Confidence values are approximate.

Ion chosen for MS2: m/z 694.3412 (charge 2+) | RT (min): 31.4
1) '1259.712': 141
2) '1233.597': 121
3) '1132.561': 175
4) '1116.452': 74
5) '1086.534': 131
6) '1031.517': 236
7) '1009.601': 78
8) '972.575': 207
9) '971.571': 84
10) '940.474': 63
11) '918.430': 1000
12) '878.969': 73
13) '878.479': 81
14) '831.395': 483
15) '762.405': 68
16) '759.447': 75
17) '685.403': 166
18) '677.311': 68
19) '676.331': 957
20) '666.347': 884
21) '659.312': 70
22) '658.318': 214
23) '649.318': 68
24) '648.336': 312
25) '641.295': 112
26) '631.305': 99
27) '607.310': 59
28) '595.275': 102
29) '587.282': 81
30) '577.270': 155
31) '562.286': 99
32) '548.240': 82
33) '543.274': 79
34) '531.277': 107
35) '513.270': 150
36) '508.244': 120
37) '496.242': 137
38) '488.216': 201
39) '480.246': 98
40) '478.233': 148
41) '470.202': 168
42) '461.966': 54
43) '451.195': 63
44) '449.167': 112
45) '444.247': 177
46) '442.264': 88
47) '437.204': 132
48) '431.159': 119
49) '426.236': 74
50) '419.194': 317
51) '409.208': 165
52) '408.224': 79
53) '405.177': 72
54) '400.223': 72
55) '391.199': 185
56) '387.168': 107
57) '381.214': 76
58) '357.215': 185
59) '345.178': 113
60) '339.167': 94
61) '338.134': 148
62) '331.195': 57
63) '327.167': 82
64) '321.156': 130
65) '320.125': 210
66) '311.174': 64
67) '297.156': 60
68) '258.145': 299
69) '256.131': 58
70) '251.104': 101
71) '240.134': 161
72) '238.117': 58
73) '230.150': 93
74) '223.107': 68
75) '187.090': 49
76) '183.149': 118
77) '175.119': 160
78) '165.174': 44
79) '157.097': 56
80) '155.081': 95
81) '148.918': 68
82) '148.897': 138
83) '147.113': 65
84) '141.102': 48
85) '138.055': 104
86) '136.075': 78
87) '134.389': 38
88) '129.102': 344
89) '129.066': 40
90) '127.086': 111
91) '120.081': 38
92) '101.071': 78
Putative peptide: GPTTISPYC(cam)VHR
Match confidence: very strong
Chemical formula: C60H94N18O18S; Error: -2.6 ppm; Explained intensity: 20%; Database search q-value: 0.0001
Fragment matches:
  127.086 a2
  136.075 imm(Y)
  155.081 b2
  175.119 y1
  238.117 b3-H2O
  256.131 b3
  339.167 b4-H2O
  451.195 y7-NH3^2
  831.395 y6
  918.430 y7
  1031.517 y8
  1132.561 y9
  1233.597 y10

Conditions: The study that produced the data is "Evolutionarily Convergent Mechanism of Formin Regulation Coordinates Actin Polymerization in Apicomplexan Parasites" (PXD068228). Sample source (organism): Toxoplasma gondii ME49. Sample details: strain: ME49; extract: in-gel tryptic digest. Digest: trypsin. These spectra were measured on Orbitrap Eclipse.